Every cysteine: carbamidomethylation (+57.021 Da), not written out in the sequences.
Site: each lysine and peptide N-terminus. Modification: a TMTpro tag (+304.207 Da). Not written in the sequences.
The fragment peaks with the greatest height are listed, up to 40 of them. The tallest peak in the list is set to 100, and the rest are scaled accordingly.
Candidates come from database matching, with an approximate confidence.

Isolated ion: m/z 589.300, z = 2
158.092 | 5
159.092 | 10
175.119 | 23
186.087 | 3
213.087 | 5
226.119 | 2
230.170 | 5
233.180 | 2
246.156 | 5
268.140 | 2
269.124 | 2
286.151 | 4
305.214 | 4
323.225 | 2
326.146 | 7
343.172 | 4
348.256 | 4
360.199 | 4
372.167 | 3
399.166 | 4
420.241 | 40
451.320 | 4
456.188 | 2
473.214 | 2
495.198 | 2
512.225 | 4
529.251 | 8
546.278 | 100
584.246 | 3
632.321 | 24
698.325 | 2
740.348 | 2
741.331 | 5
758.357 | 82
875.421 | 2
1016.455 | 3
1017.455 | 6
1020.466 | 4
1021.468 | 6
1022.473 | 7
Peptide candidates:
#1 DPDWGQR: firm, 99%
Modified residues: only the fixed ones
Calculated mass: 1176.5848 Da
Share of listed intensity explained: 82%
Protein match: C2CD2-like (C2cd2l, F7EUW3)
Position in protein: 2-8
Observed mass: 1176.585 Da
What each peak is:
| m/z | ion |
|---|---|
| 158.092 | y1-NH3 |
| 159.092 | imm. W |
| 175.119 | y1 |
| 186.087 | internal GQ |
| 213.087 | internal PD |
| 286.151 | y2-NH3 |
| 305.214 | whole tag |
| 343.172 | y3-NH3 |
| 360.199 | y3 |
| 372.167 | internal WGQ |
| 399.166 | internal PDW |
| 420.241 | b1 |
| 456.188 | internal PDWG |
| 529.251 | y4-NH3 |
| 546.278 | y4 |
| 584.246 | internal PDWGQ |
| 632.321 | b3 |
| 740.348 | y6-H2O |
| 741.331 | y6-NH3 |
| 758.357 | y6 |
| 875.421 | b5 |

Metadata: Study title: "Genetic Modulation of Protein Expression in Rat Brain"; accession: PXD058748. Sampled organism(s): Rattus norvegicus. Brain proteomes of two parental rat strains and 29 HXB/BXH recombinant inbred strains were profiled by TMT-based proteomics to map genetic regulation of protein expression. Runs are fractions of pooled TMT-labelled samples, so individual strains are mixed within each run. Proteins were digested with trypsin. How were the spectra acquired? On Orbitrap Fusion, using HCD.